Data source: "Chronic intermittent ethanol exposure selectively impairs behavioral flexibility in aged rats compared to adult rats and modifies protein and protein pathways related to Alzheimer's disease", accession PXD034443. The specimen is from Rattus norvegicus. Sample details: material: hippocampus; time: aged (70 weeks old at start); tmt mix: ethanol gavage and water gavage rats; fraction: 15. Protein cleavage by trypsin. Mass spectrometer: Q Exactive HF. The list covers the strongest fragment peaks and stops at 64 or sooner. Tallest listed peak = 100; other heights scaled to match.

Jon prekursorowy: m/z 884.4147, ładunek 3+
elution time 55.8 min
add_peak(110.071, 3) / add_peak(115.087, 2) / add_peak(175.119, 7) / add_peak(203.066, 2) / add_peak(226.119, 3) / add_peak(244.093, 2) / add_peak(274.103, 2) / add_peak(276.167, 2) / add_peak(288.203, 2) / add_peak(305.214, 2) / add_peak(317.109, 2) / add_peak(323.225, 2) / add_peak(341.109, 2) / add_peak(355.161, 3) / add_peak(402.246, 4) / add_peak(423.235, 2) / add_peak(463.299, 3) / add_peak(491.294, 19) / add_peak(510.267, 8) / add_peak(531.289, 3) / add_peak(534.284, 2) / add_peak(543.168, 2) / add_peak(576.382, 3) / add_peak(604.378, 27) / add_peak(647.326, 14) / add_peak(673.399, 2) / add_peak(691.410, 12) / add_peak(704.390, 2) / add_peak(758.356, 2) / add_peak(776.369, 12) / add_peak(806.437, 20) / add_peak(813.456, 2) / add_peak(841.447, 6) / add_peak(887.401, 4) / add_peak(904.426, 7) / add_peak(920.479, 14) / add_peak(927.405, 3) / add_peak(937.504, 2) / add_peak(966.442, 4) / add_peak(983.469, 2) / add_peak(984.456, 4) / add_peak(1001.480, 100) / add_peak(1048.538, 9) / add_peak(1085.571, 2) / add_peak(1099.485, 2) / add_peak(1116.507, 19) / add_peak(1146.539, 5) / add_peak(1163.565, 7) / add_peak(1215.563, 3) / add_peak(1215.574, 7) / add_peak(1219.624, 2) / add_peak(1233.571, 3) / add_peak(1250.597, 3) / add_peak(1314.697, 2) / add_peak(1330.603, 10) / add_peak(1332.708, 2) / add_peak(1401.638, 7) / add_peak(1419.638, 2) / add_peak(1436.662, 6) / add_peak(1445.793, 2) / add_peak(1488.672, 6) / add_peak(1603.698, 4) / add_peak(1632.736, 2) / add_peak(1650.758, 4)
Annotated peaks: 175.119 (y(1)+ +R), 276.167 (y(2)+ +T), 423.235 (y(3)+ +F), 510.267 (y(4)+ +S), 647.326 (y(5)+ +H), 776.369 (y(6)+ +E), 904.426 (y(7)+ +Q), 1001.480 (y(8)+ +P), 1116.507 (y(9)+ +D), 1215.574 (y(10)+ +V), 1330.603 (y(11)+ +D), 1401.638 (y(12)+ +A), 1488.672 (y(13)+ +S), 1603.698 (y(14)+ +D), 491.294 (b(1)+ +[TMTpro]-W), 604.378 (b(2)+ +I), 691.410 (b(3)+ +S), 806.437 (b(4)+ +D), 920.479 (b(5)+ +N), 1048.538 (b(6)+ +Q), 1163.565 (b(7)+ +D), 1250.597 (b(8)+ +S), 1436.662 (b(10)+ +AD), 1650.758 (b(12)+ +VD), 758.356 (y(6)-H2O+), 887.401 (y(7)-NH3+), 983.469 (y(8)-H2O+), 984.456 (y(8)-NH3+), 1099.485 (y(9)-NH3+), 673.399 (b(3)-H2O+), 1146.539 (b(7)-NH3+), 1233.571 (b(8)-NH3+), 1419.638 (b(10)-NH3+), 1632.736 (b(12)-H2O+), 463.299 (a(1)+), 576.382 (a(2)+), 203.066 (internal-SD), 226.119 (internal-PQ), 244.093 (internal-QD), 274.103 (internal-DSA), 317.109 (internal-SDN), 355.161 (internal-PQE), 110.071 (imm H), 305.214 (whole tag)
Call: [TMTpro]-WISDNQDSADVDPQEHSFTR [0.99]
Calculated mass: 2650.2220 Da
Residues the ladder does not order: none